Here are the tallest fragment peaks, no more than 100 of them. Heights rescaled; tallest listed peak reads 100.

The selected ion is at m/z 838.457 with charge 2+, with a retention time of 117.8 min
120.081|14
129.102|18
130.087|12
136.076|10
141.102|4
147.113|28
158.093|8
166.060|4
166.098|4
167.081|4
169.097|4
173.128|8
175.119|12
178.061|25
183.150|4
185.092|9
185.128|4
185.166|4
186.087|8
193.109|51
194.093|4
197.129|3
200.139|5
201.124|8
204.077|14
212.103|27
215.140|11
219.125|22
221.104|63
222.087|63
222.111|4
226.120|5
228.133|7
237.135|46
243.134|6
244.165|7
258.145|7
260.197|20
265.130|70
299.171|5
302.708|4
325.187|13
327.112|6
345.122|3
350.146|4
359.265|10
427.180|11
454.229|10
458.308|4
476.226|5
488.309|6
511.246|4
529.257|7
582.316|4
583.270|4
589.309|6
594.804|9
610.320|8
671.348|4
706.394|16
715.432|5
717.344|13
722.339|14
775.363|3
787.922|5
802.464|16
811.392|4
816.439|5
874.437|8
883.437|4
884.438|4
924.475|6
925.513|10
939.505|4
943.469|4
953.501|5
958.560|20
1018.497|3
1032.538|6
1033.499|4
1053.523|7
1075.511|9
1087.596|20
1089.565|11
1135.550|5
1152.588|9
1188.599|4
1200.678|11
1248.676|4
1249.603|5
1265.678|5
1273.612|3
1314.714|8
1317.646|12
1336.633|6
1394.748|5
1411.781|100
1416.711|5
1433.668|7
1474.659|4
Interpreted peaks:
147.113 y1 +K
260.197 y2 +I
359.265 y3 +V
488.309 y4 +E
715.432 y6 +NL
802.464 y7 +S
958.560 y9 +GV
1087.596 y10 +E
1200.678 y11 +I
1314.714 y12 +N
1411.781 y13 +P
706.394 y13^2+
265.130 b2 +(+26.02)-TH
476.226 b4 +PN
589.309 b5 +I
775.363 b7 +EG
874.437 b8 +V
1075.511 b10 +SN
1188.599 b11 +L
594.804 b11^2+
1317.646 b12 +E
1416.711 b13 +V
129.102 y1-H2O
130.087 y1-NH3
1394.748 y13-NH3
943.469 b9-H2O
529.257 b10-H2O^2+
237.135 a2
200.139 internal NI-CO
212.103 internal PN
215.140 internal IE-CO
228.133 internal NI
243.134 internal IE
325.187 internal PNI
454.229 internal PNIE
610.320 internal PNIEGV
Proposed peptide: (+26.02)-THPNIEGVSNLEVIK
Certainty: 0.30
Measured neutral mass: 1674.899 Da

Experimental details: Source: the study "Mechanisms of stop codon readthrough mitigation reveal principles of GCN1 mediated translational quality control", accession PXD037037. Organisms in this study: Caenorhabditis elegans and Homo sapiens. The sample was digested using trypsin. Acquisition: HCD on Q Exactive HF.